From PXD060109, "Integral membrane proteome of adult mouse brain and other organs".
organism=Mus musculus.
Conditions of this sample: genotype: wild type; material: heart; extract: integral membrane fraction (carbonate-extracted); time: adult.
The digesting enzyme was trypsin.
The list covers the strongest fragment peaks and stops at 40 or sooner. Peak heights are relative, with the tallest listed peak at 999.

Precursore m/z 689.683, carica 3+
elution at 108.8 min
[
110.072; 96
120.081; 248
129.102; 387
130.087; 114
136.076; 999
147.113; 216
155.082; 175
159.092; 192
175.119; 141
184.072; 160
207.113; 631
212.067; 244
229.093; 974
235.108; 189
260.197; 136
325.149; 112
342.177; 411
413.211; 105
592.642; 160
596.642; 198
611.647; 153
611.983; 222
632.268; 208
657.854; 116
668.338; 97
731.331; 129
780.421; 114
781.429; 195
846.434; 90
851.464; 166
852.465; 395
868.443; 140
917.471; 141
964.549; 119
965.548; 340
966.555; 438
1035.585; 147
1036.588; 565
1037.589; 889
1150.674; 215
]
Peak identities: 147.113 [y1], 260.197 [y2], 868.443 [y14++], 611.647 [y15+++], 235.108 [b2], 129.102 [y1-H2O], 130.087 [y1-NH3], 207.113 [a2], 632.268 [PGYNAE internal], 136.076 [immonium Y], 159.092 [immonium W], 611.983 [y15+++ isotope]
Best candidate: YAPGYNAEVGDK[Carbamidomethyl]WIWLK - 30%